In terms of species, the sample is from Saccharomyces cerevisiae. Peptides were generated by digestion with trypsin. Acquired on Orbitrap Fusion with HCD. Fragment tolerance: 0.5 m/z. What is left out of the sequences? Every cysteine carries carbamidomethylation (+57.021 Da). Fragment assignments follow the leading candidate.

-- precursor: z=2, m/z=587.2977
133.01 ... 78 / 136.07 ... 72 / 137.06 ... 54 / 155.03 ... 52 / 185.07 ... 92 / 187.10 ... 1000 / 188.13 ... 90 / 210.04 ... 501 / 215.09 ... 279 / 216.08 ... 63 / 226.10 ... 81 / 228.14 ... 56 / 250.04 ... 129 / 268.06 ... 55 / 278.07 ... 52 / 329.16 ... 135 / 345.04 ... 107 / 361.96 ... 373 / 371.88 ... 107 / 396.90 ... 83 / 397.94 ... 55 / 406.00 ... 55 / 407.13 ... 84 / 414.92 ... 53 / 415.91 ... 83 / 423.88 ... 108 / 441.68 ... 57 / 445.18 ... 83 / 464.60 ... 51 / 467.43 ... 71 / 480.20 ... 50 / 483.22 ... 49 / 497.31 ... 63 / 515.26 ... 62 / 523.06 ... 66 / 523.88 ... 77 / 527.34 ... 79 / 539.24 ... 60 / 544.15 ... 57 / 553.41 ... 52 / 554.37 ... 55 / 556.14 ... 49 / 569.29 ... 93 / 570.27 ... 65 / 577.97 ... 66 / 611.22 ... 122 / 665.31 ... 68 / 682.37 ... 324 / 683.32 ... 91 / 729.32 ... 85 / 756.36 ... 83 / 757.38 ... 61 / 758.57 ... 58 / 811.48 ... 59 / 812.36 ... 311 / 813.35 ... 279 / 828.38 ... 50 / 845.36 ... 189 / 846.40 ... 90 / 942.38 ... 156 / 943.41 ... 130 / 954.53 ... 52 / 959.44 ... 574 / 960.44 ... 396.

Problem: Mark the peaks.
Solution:
m/z 133.01: y1 +N
m/z 445.18: y4 +PQS
m/z 611.22: y5 +R[Label:13C(6)15N(4)]
m/z 682.37: y6 +A
m/z 845.36: y7 +Y
m/z 959.44: y8 +N
m/z 480.20: y8 2+
m/z 215.09: b2 +TL
m/z 329.16: b3 +N
m/z 729.32: b6 +YAR[Label:13C(6)15N(4)]
m/z 954.53: b8 +PQ
m/z 665.31: y6-NH3
m/z 828.38: y7-NH3
m/z 942.38: y8-NH3
m/z 187.10: a2
m/z 136.07: imm. Y
m/z 683.32: y6 isotope
m/z 846.40: y7 isotope
m/z 960.44: y8 isotope

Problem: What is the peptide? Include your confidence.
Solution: TLNYAR[Label:13C(6)15N(4)]PQSN
Conf.: confident, 99%
Runners-up: none close

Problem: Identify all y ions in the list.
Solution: y1, y4, y5, y6, y7 and y8.